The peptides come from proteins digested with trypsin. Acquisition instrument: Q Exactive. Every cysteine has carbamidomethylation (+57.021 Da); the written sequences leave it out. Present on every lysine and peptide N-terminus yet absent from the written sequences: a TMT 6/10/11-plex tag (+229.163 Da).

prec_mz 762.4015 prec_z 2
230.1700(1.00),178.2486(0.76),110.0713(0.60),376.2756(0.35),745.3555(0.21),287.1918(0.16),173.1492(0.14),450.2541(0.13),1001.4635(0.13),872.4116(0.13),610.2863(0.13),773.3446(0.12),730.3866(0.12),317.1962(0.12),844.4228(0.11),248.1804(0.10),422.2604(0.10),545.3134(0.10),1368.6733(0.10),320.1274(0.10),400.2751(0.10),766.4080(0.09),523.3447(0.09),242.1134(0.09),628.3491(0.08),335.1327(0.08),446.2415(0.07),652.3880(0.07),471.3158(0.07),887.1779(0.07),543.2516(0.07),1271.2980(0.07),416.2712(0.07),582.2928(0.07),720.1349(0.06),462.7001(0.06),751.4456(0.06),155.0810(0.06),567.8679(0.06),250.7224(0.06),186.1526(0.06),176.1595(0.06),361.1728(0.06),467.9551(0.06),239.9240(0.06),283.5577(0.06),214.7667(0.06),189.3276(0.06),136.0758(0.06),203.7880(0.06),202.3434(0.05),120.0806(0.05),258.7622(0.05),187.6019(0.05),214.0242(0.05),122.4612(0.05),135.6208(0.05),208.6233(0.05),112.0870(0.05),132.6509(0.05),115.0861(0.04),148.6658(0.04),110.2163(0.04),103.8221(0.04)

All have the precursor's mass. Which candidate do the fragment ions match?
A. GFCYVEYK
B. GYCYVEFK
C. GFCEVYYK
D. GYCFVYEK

Candidate B.

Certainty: very high
Fragment assignments: 120.0806 [imm F] | 136.0758 [imm Y] | 230.1700 [tag ion] | 287.1918 [b1] | 376.2756 [y1] | 422.2604 [a2] | 450.2541 [b2] | 523.3447 [y2] | 582.2928 [a3] | 610.2863 [b3] | 652.3880 [y3] | 745.3555 [a4] | 751.4456 [y4] | 773.3446 [b4] | 844.4228 [a5] | 872.4116 [b5] | 1001.4635 [b6]